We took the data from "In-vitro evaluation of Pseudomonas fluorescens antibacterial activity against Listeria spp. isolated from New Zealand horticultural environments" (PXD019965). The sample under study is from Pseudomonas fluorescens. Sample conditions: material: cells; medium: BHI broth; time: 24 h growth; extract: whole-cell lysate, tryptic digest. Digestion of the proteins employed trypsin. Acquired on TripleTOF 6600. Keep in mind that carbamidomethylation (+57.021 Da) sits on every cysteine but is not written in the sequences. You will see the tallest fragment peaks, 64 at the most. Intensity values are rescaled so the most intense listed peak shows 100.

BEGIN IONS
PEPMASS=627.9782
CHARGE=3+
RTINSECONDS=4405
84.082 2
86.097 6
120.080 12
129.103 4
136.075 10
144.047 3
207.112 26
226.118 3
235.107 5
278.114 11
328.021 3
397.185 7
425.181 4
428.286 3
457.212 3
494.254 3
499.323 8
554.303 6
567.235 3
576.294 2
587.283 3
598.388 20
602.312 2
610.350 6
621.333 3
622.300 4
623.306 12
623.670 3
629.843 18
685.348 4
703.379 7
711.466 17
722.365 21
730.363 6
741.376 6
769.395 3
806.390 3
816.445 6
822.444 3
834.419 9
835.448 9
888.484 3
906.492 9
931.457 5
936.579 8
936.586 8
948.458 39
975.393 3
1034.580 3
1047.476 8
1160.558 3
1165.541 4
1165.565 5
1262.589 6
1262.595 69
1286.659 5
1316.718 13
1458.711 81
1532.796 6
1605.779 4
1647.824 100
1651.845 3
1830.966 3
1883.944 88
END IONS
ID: SFDTDPANKAIVEEFAK (99%)
Modified residues: none | Formula: C84H128N20O29 | Monoisotopic mass: 1880.9156 Da | Error: -1.5 ppm | Explained intensity: 33% | Cleavages seen: 10 of 16 | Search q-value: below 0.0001 | Order not fixed by the main ion series: S1-F2, T4-D5, A7-N8, E14-K17
Fragment assignments:
mz,ion
494.254,y4
623.306,y5
722.365,y6
835.448,y7
906.492,y8
1034.580,y9
610.350,y11²⁺
1316.718,y12
1532.796,y14
1647.824,y15
235.107,b2
1047.476,b10
1160.558,b11
129.103,y1-H2O
888.484,y8-H2O
207.112,a2
622.300,precursor-NH3³⁺
84.082,imm K-NH3
86.097,imm L/I
120.080,imm F
Further peaks fit a co-eluting peptide: GGYFPVPPFDHDHEIR [z=3] - b3 278.114, b4 425.181, y4 554.303, y6 806.390, y9 1165.541, y10 1262.589, y12 1458.711, y13 1605.779